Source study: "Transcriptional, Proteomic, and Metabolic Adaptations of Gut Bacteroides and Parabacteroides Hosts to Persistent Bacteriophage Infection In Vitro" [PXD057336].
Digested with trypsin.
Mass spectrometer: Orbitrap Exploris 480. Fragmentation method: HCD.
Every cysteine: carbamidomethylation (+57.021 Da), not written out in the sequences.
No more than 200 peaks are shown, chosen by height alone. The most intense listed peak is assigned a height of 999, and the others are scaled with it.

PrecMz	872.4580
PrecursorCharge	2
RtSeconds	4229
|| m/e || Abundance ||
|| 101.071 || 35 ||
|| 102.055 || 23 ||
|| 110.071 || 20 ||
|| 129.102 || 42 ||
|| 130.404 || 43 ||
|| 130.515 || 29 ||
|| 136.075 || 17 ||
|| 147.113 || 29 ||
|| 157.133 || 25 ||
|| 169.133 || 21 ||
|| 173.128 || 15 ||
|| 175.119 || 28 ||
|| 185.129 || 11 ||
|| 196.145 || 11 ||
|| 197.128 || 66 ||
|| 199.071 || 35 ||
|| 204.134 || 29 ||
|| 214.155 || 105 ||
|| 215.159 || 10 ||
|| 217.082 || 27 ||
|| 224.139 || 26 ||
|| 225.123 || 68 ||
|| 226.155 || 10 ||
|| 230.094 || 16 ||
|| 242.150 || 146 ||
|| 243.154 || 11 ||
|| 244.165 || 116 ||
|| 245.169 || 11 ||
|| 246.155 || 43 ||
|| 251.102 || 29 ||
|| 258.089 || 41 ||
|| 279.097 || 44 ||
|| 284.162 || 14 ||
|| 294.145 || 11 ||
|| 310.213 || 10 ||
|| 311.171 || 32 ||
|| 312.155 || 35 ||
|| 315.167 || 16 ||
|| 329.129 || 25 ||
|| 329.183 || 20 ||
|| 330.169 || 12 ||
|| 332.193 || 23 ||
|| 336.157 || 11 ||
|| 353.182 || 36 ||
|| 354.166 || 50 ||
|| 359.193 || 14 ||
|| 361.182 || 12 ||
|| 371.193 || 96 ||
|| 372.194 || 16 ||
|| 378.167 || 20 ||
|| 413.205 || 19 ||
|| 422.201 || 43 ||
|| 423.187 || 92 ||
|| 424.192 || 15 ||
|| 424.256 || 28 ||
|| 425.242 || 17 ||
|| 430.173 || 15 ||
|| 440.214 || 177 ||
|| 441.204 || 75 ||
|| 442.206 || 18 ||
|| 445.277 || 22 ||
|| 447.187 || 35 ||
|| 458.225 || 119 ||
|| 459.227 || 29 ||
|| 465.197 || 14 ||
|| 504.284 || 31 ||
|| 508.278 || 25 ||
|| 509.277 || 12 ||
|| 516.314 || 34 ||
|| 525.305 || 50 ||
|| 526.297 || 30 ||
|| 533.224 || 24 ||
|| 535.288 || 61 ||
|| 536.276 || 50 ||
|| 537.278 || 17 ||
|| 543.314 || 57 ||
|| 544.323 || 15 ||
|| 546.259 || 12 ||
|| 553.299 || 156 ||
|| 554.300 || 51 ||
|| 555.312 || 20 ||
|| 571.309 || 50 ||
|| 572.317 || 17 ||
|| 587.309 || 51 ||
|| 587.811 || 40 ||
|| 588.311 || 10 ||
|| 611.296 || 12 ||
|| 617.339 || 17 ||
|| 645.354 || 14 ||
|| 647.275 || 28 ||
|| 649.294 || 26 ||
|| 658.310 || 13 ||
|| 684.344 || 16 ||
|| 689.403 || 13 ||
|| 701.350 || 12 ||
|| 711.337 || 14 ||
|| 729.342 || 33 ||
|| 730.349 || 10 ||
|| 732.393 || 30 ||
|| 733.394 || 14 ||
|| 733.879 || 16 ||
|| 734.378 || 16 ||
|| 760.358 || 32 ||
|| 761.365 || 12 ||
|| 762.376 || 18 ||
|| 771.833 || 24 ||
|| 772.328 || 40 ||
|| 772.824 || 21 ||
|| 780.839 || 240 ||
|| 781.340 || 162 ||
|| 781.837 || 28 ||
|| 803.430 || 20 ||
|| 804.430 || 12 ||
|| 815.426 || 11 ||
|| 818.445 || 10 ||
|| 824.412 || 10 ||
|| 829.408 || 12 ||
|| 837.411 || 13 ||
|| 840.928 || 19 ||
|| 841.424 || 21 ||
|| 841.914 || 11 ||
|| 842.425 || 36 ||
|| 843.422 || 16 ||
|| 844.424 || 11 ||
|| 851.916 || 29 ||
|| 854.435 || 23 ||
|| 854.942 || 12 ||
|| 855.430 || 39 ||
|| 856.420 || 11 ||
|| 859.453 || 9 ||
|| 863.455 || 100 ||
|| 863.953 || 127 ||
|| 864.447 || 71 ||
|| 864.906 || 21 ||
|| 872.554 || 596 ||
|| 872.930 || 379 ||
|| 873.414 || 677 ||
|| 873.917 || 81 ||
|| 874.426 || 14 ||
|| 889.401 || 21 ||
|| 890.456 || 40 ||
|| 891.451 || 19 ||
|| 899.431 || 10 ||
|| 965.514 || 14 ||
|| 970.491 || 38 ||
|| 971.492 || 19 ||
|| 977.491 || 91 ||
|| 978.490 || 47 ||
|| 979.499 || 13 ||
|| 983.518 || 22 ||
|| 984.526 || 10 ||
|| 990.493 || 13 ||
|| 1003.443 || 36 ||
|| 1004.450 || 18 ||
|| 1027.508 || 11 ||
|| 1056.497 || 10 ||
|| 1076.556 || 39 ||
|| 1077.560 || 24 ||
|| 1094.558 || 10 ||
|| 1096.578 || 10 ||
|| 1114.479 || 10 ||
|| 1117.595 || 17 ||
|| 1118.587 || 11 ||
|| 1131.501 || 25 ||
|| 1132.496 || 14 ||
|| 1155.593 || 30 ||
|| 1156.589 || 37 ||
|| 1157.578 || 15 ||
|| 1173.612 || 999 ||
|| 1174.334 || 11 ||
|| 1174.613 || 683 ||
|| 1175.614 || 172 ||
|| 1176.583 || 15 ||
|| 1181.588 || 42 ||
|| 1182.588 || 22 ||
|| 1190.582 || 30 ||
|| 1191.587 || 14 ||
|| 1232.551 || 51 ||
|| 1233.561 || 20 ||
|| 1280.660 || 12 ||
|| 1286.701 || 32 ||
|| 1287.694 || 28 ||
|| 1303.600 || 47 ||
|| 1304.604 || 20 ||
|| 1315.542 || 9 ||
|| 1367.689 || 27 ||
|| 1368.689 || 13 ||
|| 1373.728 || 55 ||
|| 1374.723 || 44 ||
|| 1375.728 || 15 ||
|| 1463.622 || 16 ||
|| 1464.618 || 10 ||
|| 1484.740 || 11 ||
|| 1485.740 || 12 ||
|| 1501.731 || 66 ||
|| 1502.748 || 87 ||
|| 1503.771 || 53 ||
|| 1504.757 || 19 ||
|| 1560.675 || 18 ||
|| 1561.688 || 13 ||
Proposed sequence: QLESIPVSSASEALQGK (confidence 99%)
Chemical formula: C74H126N20O28; Theoretical neutral mass: 1742.9050 Da; Precursor mass error: -2.1 ppm; Explained intensity: 46%; Cleavages seen: 15 of 16; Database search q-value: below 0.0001; Measured neutral mass: 1742.901 Da; Order not fixed by the main ion series: Q1-L2
Peak annotations:
- a1, 101.071
- immonium E, 102.055
- y1-H2O, 129.102
- y1, 147.113
- internal AL-CO, 157.133
- internal PV-CO, 169.133
- internal AL, 185.129
- internal PV, 197.128
- internal ES-H2O, 199.071
- y2, 204.134
- a2, 214.155
- a2 iso1, 215.159
- internal ES, 217.082
- b2-H2O, 224.139
- b2-NH3, 225.123
- b2, 242.150
- b2 iso1, 243.154
- internal PVS, 284.162
- internal IPV, 310.213
- y3-NH3, 315.167
- y3, 332.193
- b3-H2O, 353.182
- b3-NH3, 354.166
- b3, 371.193
- b3 iso1, 372.194
- b4-H2O, 440.214
- y4, 445.277
- b4, 458.225
- b4 iso1, 459.227
- y5, 516.314
- a5, 543.314
- b5-H2O, 553.299
- b5-H2O iso1, 554.300
- b5, 571.309
- b5 iso1, 572.317
- y12^2+, 587.309
- y12^2+ iso1, 587.811
- y12^2+ iso2, 588.311
- y6, 645.354
- y7, 732.393
- y7 iso1, 733.394
- y8, 803.430
- y8 iso1, 804.430
- prec-H2O^2+, 863.455
- prec-NH3^2+, 863.953
- y9, 890.456
- y9 iso1, 891.451
- y10, 977.491
- y10 iso1, 978.490
- y10 iso2, 979.499
- y11, 1076.556
- y11 iso1, 1077.560
- y12-H2O, 1155.593
- y12-NH3, 1156.589
- y12, 1173.612
- y12 iso1, 1174.613
- y12 iso2, 1175.614
- y13, 1286.701
- y13 iso1, 1287.694
- y14, 1373.728
- y14 iso1, 1374.723
- y14 iso2, 1375.728
- y15-NH3, 1485.740